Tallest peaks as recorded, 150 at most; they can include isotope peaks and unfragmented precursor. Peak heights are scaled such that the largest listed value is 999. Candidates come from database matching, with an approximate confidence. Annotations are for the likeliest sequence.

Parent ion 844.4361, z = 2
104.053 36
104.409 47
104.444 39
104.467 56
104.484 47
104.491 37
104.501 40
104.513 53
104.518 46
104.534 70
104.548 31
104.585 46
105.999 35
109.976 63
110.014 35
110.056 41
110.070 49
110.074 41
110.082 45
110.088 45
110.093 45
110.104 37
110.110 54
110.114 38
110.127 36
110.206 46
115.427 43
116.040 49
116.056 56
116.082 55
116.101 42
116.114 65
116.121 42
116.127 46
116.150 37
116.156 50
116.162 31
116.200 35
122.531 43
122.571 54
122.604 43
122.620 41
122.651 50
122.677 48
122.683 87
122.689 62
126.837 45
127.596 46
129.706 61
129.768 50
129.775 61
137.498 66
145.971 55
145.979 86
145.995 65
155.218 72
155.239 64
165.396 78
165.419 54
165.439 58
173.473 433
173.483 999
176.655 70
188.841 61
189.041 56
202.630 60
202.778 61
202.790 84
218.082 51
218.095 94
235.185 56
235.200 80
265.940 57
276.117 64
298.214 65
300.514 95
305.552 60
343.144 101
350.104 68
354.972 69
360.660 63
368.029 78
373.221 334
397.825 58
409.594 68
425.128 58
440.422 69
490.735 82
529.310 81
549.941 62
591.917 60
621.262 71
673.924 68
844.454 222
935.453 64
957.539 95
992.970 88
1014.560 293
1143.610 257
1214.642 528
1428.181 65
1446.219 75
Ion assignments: 373.221 [y3]; 529.310 [y5]; 957.539 [y9]; 1014.560 [y10]; 1143.610 [y11]; 1214.642 [y12]; 343.144 [b4-H2O]; 104.053 [imm(M)]
Sequence: MASAIAEGLESVGVPTR 90%
Molecular formula: C71H122N20O25S | Precursor mass error: -2.0 ppm | Backbone bonds with an ion: 6 of 16 | Protein match: Rubredoxin-oxygen oxidoreductase (roO, Q726B7) | Species: Nitratidesulfovibrio vulgaris | Residues the ladder does not order: M1-I5, L9-V12, G13-V14, P15-R17

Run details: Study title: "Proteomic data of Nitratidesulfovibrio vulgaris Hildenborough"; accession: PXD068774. The sample was taken from Nitratidesulfovibrio vulgaris str. Hildenborough. The sample: strain: Hildenborough DSM 644; material: whole cell pellet; treatment: no sulfamethoxazole; dose: 0 µM; medium: hydrogen, acetate, sulfate; time: day 31, late stationary phase; extract: tryptic digest of crude extract. Enzymatic digestion was performed using trypsin. Spectra were acquired by HCD fragmentation; the instrument was Orbitrap Fusion.